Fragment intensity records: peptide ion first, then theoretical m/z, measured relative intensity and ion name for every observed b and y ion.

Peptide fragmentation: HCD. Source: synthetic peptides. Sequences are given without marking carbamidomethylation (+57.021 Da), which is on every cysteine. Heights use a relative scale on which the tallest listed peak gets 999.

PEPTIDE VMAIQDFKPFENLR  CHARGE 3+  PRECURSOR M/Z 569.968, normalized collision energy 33
175.119=76 = y1
231.116=421 = b2
288.203=22 = y2
302.153=214 = b3
388.208=87 = y6²⁺
402.246=88 = y3
415.237=20 = b4
452.256=59 = y7²⁺
525.790=66 = y8²⁺
531.289=44 = y4
543.296=2 = b5
583.304=71 = y9²⁺
647.333=238 = y10²⁺
658.323=4 = b6
678.357=56 = y5
703.875=202 = y11²⁺
739.394=621 = y12²⁺
775.410=999 = y6
804.914=222 = y13²⁺
903.505=146 = y7
1050.573=117 = y8
1165.600=129 = y9
1293.659=57 = y10
1406.743=4 = y11

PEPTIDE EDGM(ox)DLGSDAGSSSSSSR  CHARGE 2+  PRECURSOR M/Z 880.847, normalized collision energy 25
175.119=35 = y1
245.077=4 = b2
262.151=61 = y2
302.098=21 = b3
349.183=79 = y3
436.215=101 = y4
449.134=69 = b4
523.247=115 = y5
564.161=83 = b5
599.271=10 = y13²⁺
610.279=159 = y6
656.784=5 = y14²⁺
677.245=184 = b6
697.311=117 = y7
730.302=42 = y15²⁺
734.266=59 = b7
754.333=410 = y8
758.813=171 = y16²⁺
816.326=20 = y17²⁺
821.298=39 = b8
825.370=260 = y9
936.325=65 = b9
940.397=259 = y10
1007.362=62 = b10
1027.429=259 = y11
1064.384=22 = b11
1084.450=999 = y12
1151.416=23 = b12
1197.534=172 = y13
1238.448=12 = b13
1312.561=157 = y14
1325.480=9 = b14
1412.512=4 = b15
1499.544=3 = b16
1516.618=3 = y16

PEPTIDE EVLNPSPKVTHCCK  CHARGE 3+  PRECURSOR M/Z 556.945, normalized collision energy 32
147.113=57 = y1
229.118=134 = b2
307.143=37 = y2
466.726=36 = y7²⁺
467.174=112 = y3
515.252=488 = y8²⁺
558.768=234 = y9²⁺
604.233=43 = y4
607.294=999 = y10²⁺
664.316=386 = y11²⁺
705.281=141 = y5
720.858=490 = y12²⁺
804.349=151 = y6
1029.497=272 = y8
1213.582=50 = y10

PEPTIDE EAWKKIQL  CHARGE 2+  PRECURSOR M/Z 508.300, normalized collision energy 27
132.102=632 = y1
201.087=241 = b2
260.160=282 = y2
408.261=859 = y6²⁺
442.753=999 = b7²⁺
443.779=680 = y7²⁺
501.340=583 = y4
629.434=763 = y5
756.440=396 = b6
815.514=648 = y6

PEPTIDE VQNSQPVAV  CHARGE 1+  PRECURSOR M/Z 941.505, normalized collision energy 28
189.123=42 = y2
228.134=416 = b2
288.192=33 = y3
342.177=263 = b3
385.245=999 = y4
429.209=288 = b4
513.303=108 = y5
557.268=567 = b5
654.321=64 = b6
714.378=37 = y7
753.389=180 = b7
824.426=175 = b8

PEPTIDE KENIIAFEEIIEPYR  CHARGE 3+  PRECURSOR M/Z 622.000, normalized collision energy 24
175.119=65 = y1
218.121=21 = y3²⁺
339.184=133 = y5²⁺
395.727=49 = y6²⁺
435.235=579 = y3
473.256=112 = b8²⁺
485.272=83 = b4
537.777=193 = b9²⁺
564.278=585 = y4
594.319=72 = b10²⁺
598.356=128 = b5
669.393=290 = b6
677.362=999 = y5
790.446=197 = y6
816.461=170 = b7
919.488=132 = y7
1048.531=84 = y8
1074.547=797 = b9
1187.631=228 = b10

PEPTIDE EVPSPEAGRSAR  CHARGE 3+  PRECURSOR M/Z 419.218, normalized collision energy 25
175.119=6 = y1
229.118=44 = b2
246.156=1 = y2
273.659=1 = y5²⁺
309.178=16 = y6²⁺
333.188=3 = y3
373.699=5 = y7²⁺
422.225=298 = y8²⁺
465.741=145 = y9²⁺
514.268=999 = y10²⁺
563.802=2 = y11²⁺
617.348=3 = y6
843.443=2 = y8
930.475=1 = y9

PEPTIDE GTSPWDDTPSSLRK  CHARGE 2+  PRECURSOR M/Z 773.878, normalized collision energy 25
147.113=17 = y1
159.076=14 = b2
303.214=26 = y2
343.161=8 = b4
416.298=20 = y3
503.330=15 = y4
509.762=9 = y9²⁺
529.241=17 = b5
590.362=10 = y5
602.801=32 = y10²⁺
644.267=48 = b6
651.328=999 = y11²⁺
687.415=254 = y6
694.844=352 = y12²⁺
745.368=14 = y13²⁺
759.294=54 = b7
788.462=231 = y7
860.342=40 = b8
903.489=155 = y8
1018.516=125 = y9
1204.596=67 = y10
1301.648=84 = y11
1388.680=11 = y12
1400.644=15 = b13

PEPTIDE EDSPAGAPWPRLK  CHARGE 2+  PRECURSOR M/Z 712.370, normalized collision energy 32
147.113=35 = y1
245.077=68 = b2
332.109=41 = b3
398.745=24 = y6²⁺
416.298=22 = y3
498.293=24 = y9²⁺
513.351=220 = y4
546.819=276 = y10²⁺
557.220=19 = b6
590.335=150 = y11²⁺
628.257=75 = b7
647.849=20 = y12²⁺
699.430=47 = y5
796.483=999 = y6
867.520=105 = y7
924.541=330 = y8
995.578=166 = y9
1092.631=179 = y10
1179.663=32 = y11

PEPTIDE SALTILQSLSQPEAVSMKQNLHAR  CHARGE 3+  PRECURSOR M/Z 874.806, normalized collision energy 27
159.076=62 = b2
175.119=64 = y1
246.156=23 = y2
272.160=126 = b3
373.208=280 = b4
383.215=41 = y3
486.292=186 = b5
542.788=33 = y9²⁺
599.376=121 = b6
610.342=18 = y5
627.840=23 = y11²⁺
727.435=48 = b7
738.401=56 = y6
740.888=386 = y13²⁺
804.917=136 = y14²⁺
814.467=41 = b8
848.433=499 = y15²⁺
904.975=279 = y16²⁺
948.491=822 = y17²⁺
997.536=23 = y8
1012.521=691 = y18²⁺
1069.063=999 = y19²⁺
1084.568=98 = y9
1125.605=271 = y20²⁺
1176.129=175 = y21²⁺
1183.636=50 = y10
1254.674=36 = y11
1480.769=193 = y13

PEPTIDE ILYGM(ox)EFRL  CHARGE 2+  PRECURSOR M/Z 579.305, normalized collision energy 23
227.175=386 = b2
288.203=31 = y2
356.178=13 = y5²⁺
390.239=50 = b3
435.271=29 = y3
447.260=11 = b4
466.221=452 = y7²⁺
513.758=49 = b8²⁺
522.763=154 = y8²⁺
564.314=34 = y4
594.296=7 = b5
711.349=48 = y5
723.338=10 = b6
768.371=299 = y6
870.407=11 = b7
931.434=999 = y7
1044.518=114 = y8